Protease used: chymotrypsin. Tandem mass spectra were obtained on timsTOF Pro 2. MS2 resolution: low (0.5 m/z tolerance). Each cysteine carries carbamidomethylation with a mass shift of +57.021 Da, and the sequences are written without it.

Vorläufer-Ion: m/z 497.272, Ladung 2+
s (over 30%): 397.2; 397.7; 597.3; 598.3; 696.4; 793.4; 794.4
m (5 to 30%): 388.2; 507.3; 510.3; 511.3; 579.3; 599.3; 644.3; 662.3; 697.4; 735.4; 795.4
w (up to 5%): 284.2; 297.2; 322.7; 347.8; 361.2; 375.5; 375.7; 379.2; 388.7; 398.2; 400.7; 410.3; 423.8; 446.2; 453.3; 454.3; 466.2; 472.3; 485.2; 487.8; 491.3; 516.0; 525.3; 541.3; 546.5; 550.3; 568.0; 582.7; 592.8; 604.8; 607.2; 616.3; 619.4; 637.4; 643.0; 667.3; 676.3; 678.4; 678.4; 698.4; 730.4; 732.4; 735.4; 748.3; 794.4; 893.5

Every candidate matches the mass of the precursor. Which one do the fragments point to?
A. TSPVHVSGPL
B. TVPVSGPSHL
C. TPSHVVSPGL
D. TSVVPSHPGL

B = TVPVSGPSHL. b and y ion matches: 1 for A, 7 for B, 3 for C and 2 for D.

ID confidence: almost certain
Matched peaks:
m/z 453.3: y4
m/z 510.3: y5
m/z 597.3: y6
m/z 696.4: y7
m/z 793.4: y8
m/z 397.2: b4
m/z 541.3: b6
m/z 579.3: y6-H2O
m/z 678.4: y7-H2O
m/z 379.2: b4-H2O
m/z 466.2: b5-H2O
m/z 598.3: y6 M+1
m/z 697.4: y7 M+1
m/z 794.4: y8 M+1